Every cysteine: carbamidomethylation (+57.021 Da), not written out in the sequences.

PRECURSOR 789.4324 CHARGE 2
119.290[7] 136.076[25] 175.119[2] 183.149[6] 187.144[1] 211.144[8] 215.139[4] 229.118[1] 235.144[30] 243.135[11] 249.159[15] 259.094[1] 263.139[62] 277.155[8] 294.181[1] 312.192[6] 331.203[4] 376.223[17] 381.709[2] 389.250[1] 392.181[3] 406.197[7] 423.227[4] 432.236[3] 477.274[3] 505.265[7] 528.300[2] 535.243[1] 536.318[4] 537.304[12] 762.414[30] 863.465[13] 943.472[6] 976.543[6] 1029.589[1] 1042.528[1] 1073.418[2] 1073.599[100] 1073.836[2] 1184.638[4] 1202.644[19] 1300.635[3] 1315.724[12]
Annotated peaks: 175.119: y(1) | 389.250: y(3) | 536.318: y(4) | 762.414: y(6) | 381.709: y(6)^2 | 863.465: y(7) | 432.236: y(7)^2 | 976.543: y(8) | 1073.599: y(9) | 537.304: y(9)^2 | 1202.644: y(10) | 1315.724: y(11) | 263.139: b(2) | 376.223: b(3) | 505.265: b(4) | 423.227: y(7)-H2O^2 | 528.300: y(9)-H2O^2 | 1184.638: y(10)-H2O | 235.144: a(2) | 477.274: a(4) | 183.149: int(PL-CO) | 187.144: int(LT-CO) | 211.144: int(PL) | 215.139: int(LT) | 243.135: int(IE) | 249.159: int(YI-CO) | 277.155: int(YI) | 294.181: int(PLT-H2O) | 312.192: int(PLT) | 406.197: int(YIE) | 136.076: Y immonium
Best match: VYIEPLTPEFLTR
Conf.: confident, 99%
Modifications: none; Formula: C75H116N16O21; Calculated mass: 1576.8501 Da; Matched intensity: 93%; Cleavages seen: 9 of 12; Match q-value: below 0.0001; Protein match: Carbamoyl phosphate synthase pyrimidine-specific large chain (pyrAB, P25994); Organism: Bacillus subtilis; Neutral mass: 1576.850 Da; Residues the ladder does not order: V1-Y2, P8-E9, L11-T12

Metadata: The study's record names Escherichia coli and Bacillus subtilis subsp. subtilis 6051-HGW. Sample conditions: strain: ATCC 6051; material: cells; medium: Bacillus minimal medium with glucose; treatment: glucose-2-13C labeling; dose: 0% 13C2 glucose (natural abundance). Proteins were proteolysed with trypsin. Fragmentation was carried out by HCD, with Q Exactive Plus as the instrument.